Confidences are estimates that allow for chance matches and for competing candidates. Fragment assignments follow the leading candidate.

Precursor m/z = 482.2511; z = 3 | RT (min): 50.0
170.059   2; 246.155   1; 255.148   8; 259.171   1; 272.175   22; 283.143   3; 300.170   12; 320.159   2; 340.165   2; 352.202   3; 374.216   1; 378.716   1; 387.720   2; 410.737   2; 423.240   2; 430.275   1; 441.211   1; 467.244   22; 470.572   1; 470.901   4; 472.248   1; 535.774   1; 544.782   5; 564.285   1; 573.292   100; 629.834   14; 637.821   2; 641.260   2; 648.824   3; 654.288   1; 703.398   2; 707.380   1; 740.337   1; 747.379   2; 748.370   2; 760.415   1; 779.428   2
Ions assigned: 259.171 -> y4++ | 703.398 -> y6 +AD | 352.202 -> y6++ | 387.720 -> y7++ +A | 423.240 -> y8++ +A | 544.782 -> y10++ +EN | 573.292 -> y11++ +G | 629.834 -> y12++ +I | 300.170 -> b2 +WI | 378.716 -> y7-H2O++ | 535.774 -> y10-H2O++ | 564.285 -> y11-H2O++ | 654.288 -> b6-NH3 | 272.175 -> a2
Top candidate: WIGENAAADKIEK
How sure: confident, 99%
Formula: C64H101N17O21
Calculated monoisotopic mass: 1443.7358 Da
Bond coverage: 7 of 12
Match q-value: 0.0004

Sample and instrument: The proteins were cleaved with trypsin. The instrument in this experiment was LTQ Orbitrap Velos; ions were fragmented by CID.